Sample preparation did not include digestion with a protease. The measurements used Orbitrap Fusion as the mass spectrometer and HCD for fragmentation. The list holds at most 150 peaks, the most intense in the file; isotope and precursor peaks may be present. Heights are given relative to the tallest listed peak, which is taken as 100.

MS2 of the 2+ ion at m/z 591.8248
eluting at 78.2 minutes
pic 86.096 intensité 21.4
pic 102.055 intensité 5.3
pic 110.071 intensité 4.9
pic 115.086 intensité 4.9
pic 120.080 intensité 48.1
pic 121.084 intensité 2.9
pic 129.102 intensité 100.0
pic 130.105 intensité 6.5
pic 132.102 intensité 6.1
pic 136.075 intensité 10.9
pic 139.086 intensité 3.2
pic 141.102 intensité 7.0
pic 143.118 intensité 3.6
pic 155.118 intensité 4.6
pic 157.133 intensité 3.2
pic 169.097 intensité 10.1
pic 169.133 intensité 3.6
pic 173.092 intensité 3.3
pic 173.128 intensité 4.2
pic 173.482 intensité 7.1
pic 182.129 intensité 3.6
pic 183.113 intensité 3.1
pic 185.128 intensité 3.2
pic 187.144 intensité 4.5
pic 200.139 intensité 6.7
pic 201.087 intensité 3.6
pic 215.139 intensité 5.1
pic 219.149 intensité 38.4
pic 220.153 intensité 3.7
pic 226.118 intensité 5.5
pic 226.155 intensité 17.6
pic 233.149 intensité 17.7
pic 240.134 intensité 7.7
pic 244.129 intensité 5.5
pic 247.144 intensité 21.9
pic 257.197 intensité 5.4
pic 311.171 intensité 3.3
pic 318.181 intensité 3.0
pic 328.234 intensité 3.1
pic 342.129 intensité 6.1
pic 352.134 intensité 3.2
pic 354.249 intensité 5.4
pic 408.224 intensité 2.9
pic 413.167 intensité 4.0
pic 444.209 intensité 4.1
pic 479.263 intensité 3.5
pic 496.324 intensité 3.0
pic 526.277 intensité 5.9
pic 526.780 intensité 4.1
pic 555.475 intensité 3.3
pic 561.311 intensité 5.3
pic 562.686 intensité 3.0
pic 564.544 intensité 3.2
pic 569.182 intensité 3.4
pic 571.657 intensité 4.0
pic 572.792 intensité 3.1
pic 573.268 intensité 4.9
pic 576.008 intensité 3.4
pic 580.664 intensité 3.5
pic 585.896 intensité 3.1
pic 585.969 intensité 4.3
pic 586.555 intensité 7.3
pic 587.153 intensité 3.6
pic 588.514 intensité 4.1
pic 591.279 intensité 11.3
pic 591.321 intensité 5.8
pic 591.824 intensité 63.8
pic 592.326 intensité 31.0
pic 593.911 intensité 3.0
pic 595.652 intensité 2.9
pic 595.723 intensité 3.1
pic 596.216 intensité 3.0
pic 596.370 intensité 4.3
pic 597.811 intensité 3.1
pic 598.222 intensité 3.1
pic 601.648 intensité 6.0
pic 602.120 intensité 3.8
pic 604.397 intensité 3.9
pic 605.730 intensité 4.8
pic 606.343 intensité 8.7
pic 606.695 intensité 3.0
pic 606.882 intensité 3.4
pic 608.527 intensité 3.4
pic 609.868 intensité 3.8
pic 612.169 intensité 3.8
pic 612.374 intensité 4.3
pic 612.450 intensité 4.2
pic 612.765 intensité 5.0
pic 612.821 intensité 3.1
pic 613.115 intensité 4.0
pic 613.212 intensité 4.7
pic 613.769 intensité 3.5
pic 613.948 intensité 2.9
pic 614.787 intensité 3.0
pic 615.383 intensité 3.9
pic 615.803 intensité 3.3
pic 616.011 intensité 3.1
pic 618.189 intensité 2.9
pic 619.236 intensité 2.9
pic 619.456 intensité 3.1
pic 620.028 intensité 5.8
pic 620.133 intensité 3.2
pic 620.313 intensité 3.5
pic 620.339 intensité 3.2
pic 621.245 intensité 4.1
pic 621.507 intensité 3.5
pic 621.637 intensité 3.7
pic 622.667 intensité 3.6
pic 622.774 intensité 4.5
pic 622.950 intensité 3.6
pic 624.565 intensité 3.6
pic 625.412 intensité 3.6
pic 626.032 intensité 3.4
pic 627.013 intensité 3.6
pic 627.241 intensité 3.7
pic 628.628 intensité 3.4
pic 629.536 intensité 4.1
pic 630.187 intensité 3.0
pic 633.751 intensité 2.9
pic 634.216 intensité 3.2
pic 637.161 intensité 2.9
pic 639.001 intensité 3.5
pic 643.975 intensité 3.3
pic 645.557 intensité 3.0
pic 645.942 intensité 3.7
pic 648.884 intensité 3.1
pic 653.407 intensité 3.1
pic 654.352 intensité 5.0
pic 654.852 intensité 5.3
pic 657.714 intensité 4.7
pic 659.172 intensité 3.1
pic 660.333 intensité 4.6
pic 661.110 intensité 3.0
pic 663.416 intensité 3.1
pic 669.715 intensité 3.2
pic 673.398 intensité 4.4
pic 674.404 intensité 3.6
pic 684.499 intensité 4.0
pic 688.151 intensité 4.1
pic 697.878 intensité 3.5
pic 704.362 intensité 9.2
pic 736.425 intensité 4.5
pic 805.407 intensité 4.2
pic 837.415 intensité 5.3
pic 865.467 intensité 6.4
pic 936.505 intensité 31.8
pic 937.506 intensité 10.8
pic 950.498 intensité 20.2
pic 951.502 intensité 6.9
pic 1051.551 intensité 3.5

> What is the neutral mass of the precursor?
Evaluating 2 × (m/z − 1.00728) gives 1181.635 Da.

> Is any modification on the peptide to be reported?
No, there is none to report.

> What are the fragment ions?
591.824 prec 2+ | 120.080 imm F | 219.149 a2 | 936.505 y8 | 592.326 prec 2+ iso1 | 247.144 b2 | 86.096 imm L/I | 950.498 b8 | 233.149 y2 | 937.506 y8 iso1 | 951.502 b8 iso1 | 865.467 y7 | 132.102 y1 | 526.277 b9 2+ | 102.055 imm E | 837.415 b7 | 215.139 y2-H2O | 736.425 y6 | 526.780 b9 2+ iso1 | 444.209 internal AEDK | 220.153 a2 iso1 | 1051.551 b9 | 318.181 b3 | 121.084 imm F iso1

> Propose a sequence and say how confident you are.
FVAEDKFITL - 99%

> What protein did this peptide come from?
Bridge-like lipid transfer protein family member 2 (BLTP2, Q14667), residues 743 to 752.

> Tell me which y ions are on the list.
y1, y2, y6, y7 and y8.

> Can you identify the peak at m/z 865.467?
That peak, m/z 865.467, is y7: the last 7 residues (EDKFITL), charge 1+.

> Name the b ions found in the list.
b2, b3, b7, b8 and b9.